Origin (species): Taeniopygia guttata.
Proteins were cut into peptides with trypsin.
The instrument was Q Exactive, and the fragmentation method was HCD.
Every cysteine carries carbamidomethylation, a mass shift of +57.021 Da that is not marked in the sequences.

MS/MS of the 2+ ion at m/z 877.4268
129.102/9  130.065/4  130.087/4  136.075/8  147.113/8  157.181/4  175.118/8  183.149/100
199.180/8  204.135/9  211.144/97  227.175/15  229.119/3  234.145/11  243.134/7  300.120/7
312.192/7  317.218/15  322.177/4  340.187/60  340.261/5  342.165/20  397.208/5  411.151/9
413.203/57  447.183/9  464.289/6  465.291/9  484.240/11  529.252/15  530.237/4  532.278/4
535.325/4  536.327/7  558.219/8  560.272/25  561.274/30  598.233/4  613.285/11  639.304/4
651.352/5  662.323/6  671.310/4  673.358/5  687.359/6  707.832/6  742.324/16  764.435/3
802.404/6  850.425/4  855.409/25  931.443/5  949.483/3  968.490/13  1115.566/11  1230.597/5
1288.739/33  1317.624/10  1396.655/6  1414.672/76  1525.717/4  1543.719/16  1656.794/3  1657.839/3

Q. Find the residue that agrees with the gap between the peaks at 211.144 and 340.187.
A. Gap of 129.043 observed, consistent with residue mass 129.043 for glutamate (E).

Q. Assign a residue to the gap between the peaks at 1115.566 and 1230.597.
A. The difference is 115.031, which corresponds to aspartate (D), residue mass 115.027.

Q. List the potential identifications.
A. PLEPSDFILEESYSK
Posterior probability: 99%

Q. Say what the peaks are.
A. 147.113: y1, 234.145: y2, 397.208: y3, 484.240: y4, 613.285: y5, 742.324: y6, 855.409: y7, 968.490: y8, 1115.566: y9, 1230.597: y10, 1317.624: y11, 1414.672: y12, 707.832: y12++, 1543.719: y13, 1656.794: y14, 211.144: b2, 340.187: b3, 639.304: b6, 129.102: y1-H2O, 130.087: y1-NH3, 1396.655: y12-H2O, 1525.717: y13-H2O, 322.177: b3-H2O, 183.149: a2, 312.192: a3, 199.180: int IL-CO, 227.175: int IL, 243.134: int LE, 300.120: int PSD, 560.272: int PSDFI, 673.358: int PSDFIL, 136.075: Imm-Y

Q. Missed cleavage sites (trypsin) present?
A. The peptide contains none.

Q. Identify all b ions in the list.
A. b2, b3 and b6.

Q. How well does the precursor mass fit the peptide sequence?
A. Calc. m/z 877.4302, error -3.8 ppm.

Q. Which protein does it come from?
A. Thymopoietin (TMPO, A0A674HP53), residues 415 to 429.